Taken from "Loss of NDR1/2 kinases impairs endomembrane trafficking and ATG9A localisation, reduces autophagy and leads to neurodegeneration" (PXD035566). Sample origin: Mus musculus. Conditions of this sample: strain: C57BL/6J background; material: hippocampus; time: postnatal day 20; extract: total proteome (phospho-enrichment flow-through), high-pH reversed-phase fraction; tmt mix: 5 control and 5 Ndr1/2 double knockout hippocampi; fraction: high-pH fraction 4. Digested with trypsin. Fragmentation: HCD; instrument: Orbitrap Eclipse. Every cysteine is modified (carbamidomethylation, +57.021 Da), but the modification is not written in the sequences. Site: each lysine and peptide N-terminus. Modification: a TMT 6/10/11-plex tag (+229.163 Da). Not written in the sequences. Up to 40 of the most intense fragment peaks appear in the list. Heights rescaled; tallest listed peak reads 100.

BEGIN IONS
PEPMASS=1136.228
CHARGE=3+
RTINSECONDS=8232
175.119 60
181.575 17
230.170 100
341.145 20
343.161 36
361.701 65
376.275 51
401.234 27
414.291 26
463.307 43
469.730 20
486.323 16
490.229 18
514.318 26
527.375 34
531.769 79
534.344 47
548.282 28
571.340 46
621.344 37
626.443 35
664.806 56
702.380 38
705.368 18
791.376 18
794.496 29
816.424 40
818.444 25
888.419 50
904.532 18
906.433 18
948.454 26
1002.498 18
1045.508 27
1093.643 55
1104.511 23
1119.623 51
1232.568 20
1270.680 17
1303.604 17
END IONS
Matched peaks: 175.119: y(1) | 361.701: y(5)^2 | 531.769: y(9)^2 | 401.234: b(2) | 514.318: b(3) | 571.340: b(4) | 702.380: b(5) | 816.424: b(6) | 1104.511: b(8) | 1232.568: b(9) | 1303.604: b(10) | 705.368: y(5)-NH3 | 948.454: y(8)-NH3 | 1045.508: y(9)-NH3 | 486.323: a(3) | 341.145: int(DPGA) | 548.282: int(DYRI) | 230.170: whole tag
Best candidate: GNLGMNCQQALQTLIQETDPGADYRIDR [0.90]
PTMs: only the fixed ones
Elemental formula: C139[13C]4H233N42[15N]O49S2
Theoretical neutral mass: 3405.6608 Da
Matched intensity: 48%
Bonds covered: 11 of 27
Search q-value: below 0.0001
Protein match: Golgi apparatus protein 1 (Glg1, Q61543)
Residues: 470-497
Taxon: Mus musculus